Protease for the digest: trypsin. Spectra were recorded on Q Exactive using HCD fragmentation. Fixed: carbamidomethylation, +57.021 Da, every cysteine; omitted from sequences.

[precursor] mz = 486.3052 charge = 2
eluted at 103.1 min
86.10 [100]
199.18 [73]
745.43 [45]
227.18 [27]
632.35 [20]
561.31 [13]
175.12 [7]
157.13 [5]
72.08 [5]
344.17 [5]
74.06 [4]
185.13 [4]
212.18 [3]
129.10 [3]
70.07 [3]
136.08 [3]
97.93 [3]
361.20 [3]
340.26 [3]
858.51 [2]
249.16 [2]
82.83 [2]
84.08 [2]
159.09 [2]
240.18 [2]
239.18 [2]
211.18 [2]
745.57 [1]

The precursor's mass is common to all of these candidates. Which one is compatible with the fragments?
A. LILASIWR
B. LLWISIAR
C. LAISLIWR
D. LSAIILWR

A
Per candidate, the matched b and y ions number 8 for A, 4 for B, 4 for C and 3 for D.

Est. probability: 99%
Peaks accounted for:
86.10 → L/I immonium
157.13 → internal LA-CO
159.09 → W immonium
175.12 → y1
185.13 → internal LA
199.18 → a2
227.18 → b2
340.26 → b3
344.17 → y2-NH3
361.20 → y2
561.31 → y4
632.35 → y5
745.43 → y6
858.51 → y7